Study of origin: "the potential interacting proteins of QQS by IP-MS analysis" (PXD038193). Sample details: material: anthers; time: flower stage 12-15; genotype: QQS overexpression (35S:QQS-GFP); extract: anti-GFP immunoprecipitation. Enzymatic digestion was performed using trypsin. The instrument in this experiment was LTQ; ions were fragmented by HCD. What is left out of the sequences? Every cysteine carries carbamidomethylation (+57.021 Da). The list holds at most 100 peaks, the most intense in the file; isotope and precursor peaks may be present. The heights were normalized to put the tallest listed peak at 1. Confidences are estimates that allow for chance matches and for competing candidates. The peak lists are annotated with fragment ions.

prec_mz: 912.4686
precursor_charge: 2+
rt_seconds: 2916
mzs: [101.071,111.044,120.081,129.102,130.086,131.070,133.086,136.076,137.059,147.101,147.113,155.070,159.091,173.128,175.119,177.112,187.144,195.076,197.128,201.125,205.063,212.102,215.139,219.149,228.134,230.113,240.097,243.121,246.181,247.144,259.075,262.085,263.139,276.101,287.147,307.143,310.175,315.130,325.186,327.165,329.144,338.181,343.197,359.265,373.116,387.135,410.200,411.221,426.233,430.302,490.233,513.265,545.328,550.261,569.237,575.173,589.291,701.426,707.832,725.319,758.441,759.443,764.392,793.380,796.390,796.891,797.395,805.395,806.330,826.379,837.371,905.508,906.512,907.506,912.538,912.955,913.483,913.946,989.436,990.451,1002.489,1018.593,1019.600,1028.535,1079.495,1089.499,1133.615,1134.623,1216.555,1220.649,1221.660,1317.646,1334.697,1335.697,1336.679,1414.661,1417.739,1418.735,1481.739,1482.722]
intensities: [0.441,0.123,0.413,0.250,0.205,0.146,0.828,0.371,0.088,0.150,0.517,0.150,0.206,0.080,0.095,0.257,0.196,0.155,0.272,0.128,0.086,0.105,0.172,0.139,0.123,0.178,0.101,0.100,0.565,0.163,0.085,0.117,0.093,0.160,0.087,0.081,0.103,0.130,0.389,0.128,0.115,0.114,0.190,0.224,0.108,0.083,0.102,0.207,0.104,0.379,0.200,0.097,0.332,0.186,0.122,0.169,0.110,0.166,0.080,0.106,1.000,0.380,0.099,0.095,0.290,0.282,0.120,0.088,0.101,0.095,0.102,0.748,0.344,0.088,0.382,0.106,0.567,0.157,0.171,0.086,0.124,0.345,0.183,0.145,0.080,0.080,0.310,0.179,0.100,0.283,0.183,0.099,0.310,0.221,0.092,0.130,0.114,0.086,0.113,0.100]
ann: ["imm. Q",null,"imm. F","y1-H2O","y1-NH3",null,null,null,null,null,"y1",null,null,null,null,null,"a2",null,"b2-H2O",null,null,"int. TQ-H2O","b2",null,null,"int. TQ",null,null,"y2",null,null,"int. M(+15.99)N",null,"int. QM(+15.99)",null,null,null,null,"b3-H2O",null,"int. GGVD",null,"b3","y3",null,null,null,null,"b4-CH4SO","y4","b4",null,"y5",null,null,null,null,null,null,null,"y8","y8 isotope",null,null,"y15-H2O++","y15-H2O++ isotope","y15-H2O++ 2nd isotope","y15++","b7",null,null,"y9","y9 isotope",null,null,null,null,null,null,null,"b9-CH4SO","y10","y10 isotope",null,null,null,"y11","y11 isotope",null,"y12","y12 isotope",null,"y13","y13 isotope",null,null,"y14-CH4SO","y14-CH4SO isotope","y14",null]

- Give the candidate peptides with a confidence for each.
  LTQM(+15.99)NSDLFGGVDAIVK [0.99]

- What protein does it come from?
  Coatomer subunit alpha-1 (At1g62020, Q94A40), residues 181 to 197; the same sequence is also encoded elsewhere (other genes: 3).